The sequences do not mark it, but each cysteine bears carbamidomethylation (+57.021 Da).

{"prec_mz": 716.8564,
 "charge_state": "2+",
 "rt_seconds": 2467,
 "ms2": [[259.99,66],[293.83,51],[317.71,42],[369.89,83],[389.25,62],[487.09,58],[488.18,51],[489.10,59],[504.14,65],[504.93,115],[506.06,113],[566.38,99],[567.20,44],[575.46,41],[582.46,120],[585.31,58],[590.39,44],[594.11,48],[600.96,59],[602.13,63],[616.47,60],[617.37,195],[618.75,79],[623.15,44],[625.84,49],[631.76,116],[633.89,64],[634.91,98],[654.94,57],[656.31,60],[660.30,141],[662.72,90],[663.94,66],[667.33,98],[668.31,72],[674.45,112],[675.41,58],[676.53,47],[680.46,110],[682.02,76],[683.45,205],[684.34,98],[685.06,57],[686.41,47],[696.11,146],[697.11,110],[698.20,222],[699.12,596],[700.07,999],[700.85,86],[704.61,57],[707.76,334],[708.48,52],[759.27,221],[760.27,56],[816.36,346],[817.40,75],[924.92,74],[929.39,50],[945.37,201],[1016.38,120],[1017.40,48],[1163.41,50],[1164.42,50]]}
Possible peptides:
#1 VAVFAEGPSAEEAR, almost certain
Molecular formula: C62H97N17O22
Calculated monoisotopic mass: 1431.6994 Da
Intensity explained: 33%
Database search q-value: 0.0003
Order not shown by the fragments: P8-A10, E11-R14
Interpreted peaks: 389.25 [a4+]; 504.14 [y4+]; 582.46 [y11++]; 617.37 [b6+]; 631.76 [y12++]; 656.31 [b7-H2O+]; 667.33 [y13++]; 674.45 [b7+]; 675.41 [b7+ isotope]; 707.76 [prec-H2O++]; 759.27 [y7+]; 760.27 [y7+ isotope]; 816.36 [y8+]; 817.40 [y8+ isotope]; 929.39 [b10+]; 945.37 [y9+]; 1016.38 [y10+]; 1017.40 [y10+ isotope]; 1163.41 [y11+]

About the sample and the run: The enzyme used for digestion was trypsin. Fragmentation method: CID. Fragments were measured at unit resolution, so match them within 0.5 m/z.